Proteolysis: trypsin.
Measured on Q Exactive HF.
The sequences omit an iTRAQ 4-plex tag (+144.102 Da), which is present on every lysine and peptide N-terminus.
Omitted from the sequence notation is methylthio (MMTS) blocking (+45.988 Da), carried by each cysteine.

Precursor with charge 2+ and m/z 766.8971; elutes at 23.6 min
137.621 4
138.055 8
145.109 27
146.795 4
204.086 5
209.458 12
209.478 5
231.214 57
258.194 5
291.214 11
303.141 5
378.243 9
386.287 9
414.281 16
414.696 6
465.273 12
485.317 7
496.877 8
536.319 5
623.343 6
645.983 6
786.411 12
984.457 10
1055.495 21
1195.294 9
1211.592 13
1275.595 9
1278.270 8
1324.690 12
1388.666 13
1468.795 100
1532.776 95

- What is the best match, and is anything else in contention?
  IGVAM[+15.9949]DYSASSK
Confidence: 99%

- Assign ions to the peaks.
  291.214  y1
378.243  y2
465.273  y3
536.319  y4
623.343  y5
786.411  y6
1275.595  y11
258.194  b1
414.281  b3
485.317  b4
1211.592  y11-CH4SO
386.287  a3
1532.776  precursor
145.109  cleaved tag